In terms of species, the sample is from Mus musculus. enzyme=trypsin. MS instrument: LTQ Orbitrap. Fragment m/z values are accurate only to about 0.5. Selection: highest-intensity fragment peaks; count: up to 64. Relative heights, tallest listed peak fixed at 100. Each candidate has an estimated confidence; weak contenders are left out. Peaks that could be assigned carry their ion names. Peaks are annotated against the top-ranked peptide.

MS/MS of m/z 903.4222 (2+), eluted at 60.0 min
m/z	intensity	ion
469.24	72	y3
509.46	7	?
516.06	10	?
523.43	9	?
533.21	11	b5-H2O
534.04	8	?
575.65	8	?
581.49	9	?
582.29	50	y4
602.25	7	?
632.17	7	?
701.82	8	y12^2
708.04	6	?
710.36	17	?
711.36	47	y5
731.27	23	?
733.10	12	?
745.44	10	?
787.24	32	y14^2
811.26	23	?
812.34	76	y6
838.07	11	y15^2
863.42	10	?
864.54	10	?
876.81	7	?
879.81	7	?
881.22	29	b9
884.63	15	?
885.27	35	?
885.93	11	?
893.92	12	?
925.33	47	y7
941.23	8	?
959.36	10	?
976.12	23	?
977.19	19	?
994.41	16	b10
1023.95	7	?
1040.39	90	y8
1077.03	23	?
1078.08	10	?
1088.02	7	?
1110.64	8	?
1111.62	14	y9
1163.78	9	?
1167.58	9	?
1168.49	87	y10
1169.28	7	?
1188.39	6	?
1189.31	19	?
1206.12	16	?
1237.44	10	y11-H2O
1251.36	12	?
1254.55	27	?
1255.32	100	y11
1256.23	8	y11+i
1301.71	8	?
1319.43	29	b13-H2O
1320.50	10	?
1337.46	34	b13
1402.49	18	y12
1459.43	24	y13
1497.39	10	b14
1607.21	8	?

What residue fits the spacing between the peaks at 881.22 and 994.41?
Gap of 113.19 observed, consistent with residue mass 113.08 for leucine or isoleucine (L/I).

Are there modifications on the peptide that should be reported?
Yes, record carbamidomethylation on C14 and a heavy SILAC label on R16.

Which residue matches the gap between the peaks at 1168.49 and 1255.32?
The spacing of 86.83 matches serine (S), whose residue mass is 87.03.

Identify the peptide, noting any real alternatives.
MTNGFSGADLTEIC[Carbamidomethyl]QR[Label:13C(6)]
Posterior probability: 0.99
Competing matches: n/a

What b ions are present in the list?
b9, b10, b13 and b14.

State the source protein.
Transitional endoplasmic reticulum ATPase (Vcp, Q01853), residues 678 to 693.

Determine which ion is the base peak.
The annotation at m/z 1255.32 is y11, which stands for the last 11 residues (SGADLTEICQR), charge 1+.

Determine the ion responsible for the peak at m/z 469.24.
What appears at m/z 469.24 is y3, namely the last 3 residues (CQR), charge 1+.